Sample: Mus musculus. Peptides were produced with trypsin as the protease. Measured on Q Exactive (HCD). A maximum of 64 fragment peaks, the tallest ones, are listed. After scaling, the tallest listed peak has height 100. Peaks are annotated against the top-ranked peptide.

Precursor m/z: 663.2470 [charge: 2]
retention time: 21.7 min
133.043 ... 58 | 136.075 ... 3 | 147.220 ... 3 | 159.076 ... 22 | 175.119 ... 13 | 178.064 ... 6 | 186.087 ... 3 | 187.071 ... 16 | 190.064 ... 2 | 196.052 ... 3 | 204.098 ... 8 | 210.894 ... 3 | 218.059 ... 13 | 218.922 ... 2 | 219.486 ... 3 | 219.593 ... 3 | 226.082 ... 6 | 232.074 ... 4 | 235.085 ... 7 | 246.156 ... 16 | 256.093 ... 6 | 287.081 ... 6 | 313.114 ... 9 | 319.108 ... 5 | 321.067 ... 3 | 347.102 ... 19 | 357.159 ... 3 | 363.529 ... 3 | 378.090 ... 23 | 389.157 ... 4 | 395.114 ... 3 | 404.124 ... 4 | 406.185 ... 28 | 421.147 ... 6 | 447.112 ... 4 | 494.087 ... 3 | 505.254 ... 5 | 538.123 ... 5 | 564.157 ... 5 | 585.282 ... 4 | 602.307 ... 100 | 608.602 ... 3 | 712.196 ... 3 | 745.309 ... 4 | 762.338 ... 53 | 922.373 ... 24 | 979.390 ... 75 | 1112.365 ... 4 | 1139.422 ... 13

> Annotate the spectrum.
175.12 y1 +R
246.16 y2 +A
406.19 y3 +C(+57.02)
505.25 y4 +V
602.31 y5 +P
762.34 y6 +C(+57.02)
922.37 y7 +C(+57.02)
979.39 y8 +G
1139.42 y9 +C(+57.02)
187.07 b2 +DA
347.10 b3 +C(+57.02)
404.12 b4 +G
564.16 b5 +C(+57.02)
389.16 y3-NH3
585.28 y5-NH3
745.31 y6-NH3
159.08 a2
319.11 a3
190.06 C(+57.02)G-CO internal
218.06 C(+57.02)G internal
232.07 AC(+57.02) internal
321.07 C(+57.02)C(+57.02) internal
357.16 C(+57.02)PV internal
378.09 C(+57.02)GC(+57.02) internal
538.12 C(+57.02)GC(+57.02)C(+57.02) internal
133.04 imm(C(cam))

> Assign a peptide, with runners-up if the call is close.
DAC(+57.02)GC(+57.02)C(+57.02)PVC(+57.02)AR
Confidence: 99%

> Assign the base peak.
The ion y5 accounts for m/z 602.307: the last 5 residues (PVCAR), charge 1+.

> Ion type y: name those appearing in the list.
y1, y2, y3, y4, y5, y6, y7, y8 and y9.